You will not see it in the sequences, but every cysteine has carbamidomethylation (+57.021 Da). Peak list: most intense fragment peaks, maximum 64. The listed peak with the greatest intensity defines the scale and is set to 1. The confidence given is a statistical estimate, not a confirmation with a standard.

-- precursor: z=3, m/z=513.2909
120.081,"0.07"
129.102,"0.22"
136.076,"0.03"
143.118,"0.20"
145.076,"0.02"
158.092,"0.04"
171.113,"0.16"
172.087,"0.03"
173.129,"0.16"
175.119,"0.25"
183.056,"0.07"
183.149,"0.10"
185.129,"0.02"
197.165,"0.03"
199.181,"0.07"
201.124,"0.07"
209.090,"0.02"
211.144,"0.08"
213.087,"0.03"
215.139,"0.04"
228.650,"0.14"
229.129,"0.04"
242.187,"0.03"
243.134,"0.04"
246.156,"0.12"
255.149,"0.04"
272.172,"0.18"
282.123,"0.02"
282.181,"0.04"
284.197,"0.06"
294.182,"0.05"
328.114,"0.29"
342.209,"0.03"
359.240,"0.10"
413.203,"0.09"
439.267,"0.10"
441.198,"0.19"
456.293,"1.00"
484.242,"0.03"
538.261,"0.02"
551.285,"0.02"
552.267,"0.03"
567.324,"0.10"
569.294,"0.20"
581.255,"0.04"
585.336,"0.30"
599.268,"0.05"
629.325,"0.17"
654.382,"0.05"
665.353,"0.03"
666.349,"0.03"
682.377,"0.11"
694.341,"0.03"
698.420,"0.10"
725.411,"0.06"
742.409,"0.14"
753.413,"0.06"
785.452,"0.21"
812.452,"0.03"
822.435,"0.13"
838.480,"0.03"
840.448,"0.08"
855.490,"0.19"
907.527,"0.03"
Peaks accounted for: y1 = 175.119; y2 = 246.156; y3 = 359.240; y4 = 456.293; y4^2 = 228.650; y5 = 585.336; y6 = 698.420; y7 = 785.452; b2 = 242.187; b5 = 569.294; b6 = 682.377; b7 = 753.413; b8 = 840.448; y1-NH3 = 158.092; y2-NH3 = 229.129; y4-NH3 = 439.267; y5-H2O = 567.324; y8-H2O = 838.480; b5-H2O = 551.285; b5-NH3 = 552.267; b6-NH3 = 665.353; b8-H2O = 822.435; a6 = 654.382; a8 = 812.452; int(SI-CO) = 173.129; int(LP-CO) = 183.149; int(IA) = 185.129; int(SI) = 201.124; int(LP) = 211.144; int(PD) = 213.087; int(IE-CO) = 215.139; int(IE) = 243.134; int(PLA) = 282.181; int(PDD) = 328.114; int(LPDD) = 441.198; int(PDDIAS) = 599.268
First choice: KLPDDIASIEPLAR
How sure: confident, 99%
PTMs: none; Chemical formula: C68H116N18O22; Calculated monoisotopic mass: 1536.8512 Da; Error: -0.2 ppm; Bonds covered: 10 of 13; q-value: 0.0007

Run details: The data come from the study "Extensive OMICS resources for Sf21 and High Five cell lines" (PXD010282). Species in the dataset: Spodoptera frugiperda and Trichoplusia ni. Sample details: strain: Sf21; material: cells; extract: tryptic peptides, high pH reversed-phase prefractionated; method: MaxQuant Andromeda peak list, HCD FTMS. Proteins were cut into peptides with trypsin. The peak lists were processed by MaxQuant, which moves fragments of known charge to their 1+ m/z.